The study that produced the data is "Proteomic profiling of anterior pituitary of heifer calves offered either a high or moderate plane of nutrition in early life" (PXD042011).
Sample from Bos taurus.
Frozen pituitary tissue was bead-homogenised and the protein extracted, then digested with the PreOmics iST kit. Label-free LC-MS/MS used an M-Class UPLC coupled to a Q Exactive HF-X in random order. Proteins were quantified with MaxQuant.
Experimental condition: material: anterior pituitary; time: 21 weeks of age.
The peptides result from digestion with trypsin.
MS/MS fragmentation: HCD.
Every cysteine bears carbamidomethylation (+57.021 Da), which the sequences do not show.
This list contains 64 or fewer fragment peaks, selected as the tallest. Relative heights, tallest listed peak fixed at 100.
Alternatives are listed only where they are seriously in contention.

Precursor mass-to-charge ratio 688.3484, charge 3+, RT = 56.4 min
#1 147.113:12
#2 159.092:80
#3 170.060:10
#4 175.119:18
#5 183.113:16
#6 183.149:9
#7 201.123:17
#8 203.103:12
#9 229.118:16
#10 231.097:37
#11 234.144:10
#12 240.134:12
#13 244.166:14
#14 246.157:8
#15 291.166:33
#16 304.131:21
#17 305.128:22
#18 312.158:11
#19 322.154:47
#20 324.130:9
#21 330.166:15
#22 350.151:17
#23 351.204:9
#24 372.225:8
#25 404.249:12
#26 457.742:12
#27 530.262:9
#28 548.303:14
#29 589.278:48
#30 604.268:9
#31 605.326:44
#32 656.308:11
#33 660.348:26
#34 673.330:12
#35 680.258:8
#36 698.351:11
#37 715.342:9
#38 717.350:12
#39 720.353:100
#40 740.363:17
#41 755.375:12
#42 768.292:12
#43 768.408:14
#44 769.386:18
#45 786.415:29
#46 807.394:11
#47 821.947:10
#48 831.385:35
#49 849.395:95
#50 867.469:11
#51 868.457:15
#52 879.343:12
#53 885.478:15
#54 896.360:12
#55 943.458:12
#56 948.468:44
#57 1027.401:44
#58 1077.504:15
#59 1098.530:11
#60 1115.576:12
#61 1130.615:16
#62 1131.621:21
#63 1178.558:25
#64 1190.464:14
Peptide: QKGPDFLVTEVEN(deam)GGSLGSK, 99%
Modifications: deamidation on N13
Monoisotopic mass: 2062.0219 Da
Error: +0.7 ppm
Share of listed intensity explained: 53%
Backbone bonds with an ion: 14 of 19
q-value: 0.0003
Fragment ions:
y8	720.353
y9	849.395
y7	605.326
y10	948.468
int TE	231.097
y9-H2O	831.385
y3	291.166
b7	786.415
y12	1178.558
y15++	769.386
int VT	201.123
int VT-H2O	183.113
int EV	229.118
b8	885.478
int VTE	330.166
y11	1077.504
b8-NH3	868.457
y6	548.303
b7-H2O	768.408
b6	673.330
b10	1115.576
int TE-CO	203.103
y1	147.113
y4	404.249
b2-NH3	240.134
b6-NH3	656.308
int VTE-H2O	312.158
b8-H2O	867.469
y2	234.144